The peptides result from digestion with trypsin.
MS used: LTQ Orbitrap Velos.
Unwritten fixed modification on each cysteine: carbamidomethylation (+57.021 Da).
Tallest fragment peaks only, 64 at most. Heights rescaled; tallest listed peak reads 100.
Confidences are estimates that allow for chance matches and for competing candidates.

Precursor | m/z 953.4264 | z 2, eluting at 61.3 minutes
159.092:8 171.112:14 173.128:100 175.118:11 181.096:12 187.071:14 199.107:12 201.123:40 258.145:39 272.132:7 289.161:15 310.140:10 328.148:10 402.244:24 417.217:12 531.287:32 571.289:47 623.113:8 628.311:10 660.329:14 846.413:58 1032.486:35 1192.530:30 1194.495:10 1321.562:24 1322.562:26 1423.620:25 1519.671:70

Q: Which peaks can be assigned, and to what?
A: 175.118: y1 +R, 289.161: y2 +N, 402.244: y3 +I, 531.287: y4 +E, 660.329: y5 +E, 846.413: y6 +W, 1032.486: y7 +W, 1321.562: y9 +EC, 1519.671: y11 +PT, 201.123: b2 +SL, 258.145: b3 +G, 272.132: y2-NH3, 173.128: a2, 171.112: int(LG), 181.096: int(PT-H2O), 187.071: int(GE), 199.107: int(PT), 310.140: int(EPT-H2O), 328.148: int(EPT), 159.092: immonium W, 1322.562: y9 iso1

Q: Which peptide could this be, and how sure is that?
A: SLGEPTECWWEEINR
Estimated probability: 99%

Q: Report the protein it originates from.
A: Dermatopontin (DPT, Q07507), residues 83 to 97.

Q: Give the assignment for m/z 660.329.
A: The peak at m/z 660.329 is assigned to y5, which represents the last 5 residues (EEINR), charge 1+.

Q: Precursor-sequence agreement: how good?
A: Calc. m/z 953.4254, error +1.0 ppm.